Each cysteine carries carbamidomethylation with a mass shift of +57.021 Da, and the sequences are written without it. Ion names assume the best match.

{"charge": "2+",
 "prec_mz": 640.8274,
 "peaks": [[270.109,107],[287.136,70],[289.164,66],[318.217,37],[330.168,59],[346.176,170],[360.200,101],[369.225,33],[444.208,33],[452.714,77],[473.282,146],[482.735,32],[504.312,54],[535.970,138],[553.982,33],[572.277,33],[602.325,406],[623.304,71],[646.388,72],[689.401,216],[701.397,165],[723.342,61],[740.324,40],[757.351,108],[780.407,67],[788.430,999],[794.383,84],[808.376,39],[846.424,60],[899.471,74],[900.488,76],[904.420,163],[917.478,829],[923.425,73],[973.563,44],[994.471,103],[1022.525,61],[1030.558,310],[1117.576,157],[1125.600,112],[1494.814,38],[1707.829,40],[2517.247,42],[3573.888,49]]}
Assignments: y2 = 289.164, internal-SLE = 330.168, b3-H2O = 346.176, y3 = 360.200, y4 = 473.282, y5 = 602.325, y6 = 701.397, y7 = 788.430, b7 = 808.376, y8-H2O = 899.471, y8 = 917.478, y9 = 1030.558, y10 = 1117.576
Best match: YSLESVEIANR
Assignment confidence: near certain
Alternatives: none found
PTMs: none
Measured neutral mass: 1279.640 Da

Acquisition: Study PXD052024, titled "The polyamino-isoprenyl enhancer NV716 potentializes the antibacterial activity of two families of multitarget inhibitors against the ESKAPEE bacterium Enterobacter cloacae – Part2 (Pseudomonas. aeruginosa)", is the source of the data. organism=Pseudomonas aeruginosa BWHPSA046. Recorded for this sample: strain: PAO1; material: total cell lysate; extract: streptavidin enrichment of desthiobiotin-clicked proteins. Proteins were digested with trypsin. Acquisition was done on Q Exactive Plus. The peak lists were processed by MaxQuant, which moves fragments of known charge to their 1+ m/z.